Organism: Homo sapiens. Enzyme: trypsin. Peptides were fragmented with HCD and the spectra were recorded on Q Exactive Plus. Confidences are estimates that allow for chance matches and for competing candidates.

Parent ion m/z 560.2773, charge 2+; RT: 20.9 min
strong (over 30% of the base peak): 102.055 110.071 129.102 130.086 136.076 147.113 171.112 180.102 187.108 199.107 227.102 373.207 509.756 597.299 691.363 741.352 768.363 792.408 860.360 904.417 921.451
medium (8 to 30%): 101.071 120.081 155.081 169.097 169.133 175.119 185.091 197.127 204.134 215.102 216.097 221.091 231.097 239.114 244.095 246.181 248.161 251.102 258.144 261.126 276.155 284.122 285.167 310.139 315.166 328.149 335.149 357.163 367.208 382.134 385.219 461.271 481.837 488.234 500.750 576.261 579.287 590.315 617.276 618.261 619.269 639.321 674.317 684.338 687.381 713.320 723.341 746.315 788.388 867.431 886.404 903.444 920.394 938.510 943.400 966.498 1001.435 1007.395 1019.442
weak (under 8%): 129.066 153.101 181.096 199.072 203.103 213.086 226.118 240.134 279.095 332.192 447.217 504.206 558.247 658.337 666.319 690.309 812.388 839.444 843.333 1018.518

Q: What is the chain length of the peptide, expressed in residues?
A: The peptide has 10 residues.

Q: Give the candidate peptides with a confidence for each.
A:
#1 TPETTESQVK | 90%

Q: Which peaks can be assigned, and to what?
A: 101.071 [immonium Q], 102.055 [immonium E], 129.102 [y1-H2O], 130.086 [y1-NH3], 147.113 [y1], 171.112 [a2], 181.096 [b2-H2O], 199.107 [b2], 246.181 [y2], 310.139 [b3-H2O], 315.166 [int. SQV], 328.149 [b3], 461.271 [y4], 500.750 [y9-H2O^2], 509.756 [y9^2], 590.315 [y5], 691.363 [y6], 746.315 [b7], 792.408 [y7], 903.444 [y8-H2O], 904.417 [y8-NH3], 921.451 [y8]

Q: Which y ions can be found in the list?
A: y1, y2, y4, y5, y6, y7, y8 and y9.

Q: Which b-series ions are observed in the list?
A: b2, b3 and b7.

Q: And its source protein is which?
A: TATA element modulatory factor (TMF1, P82094), residues 144 to 153.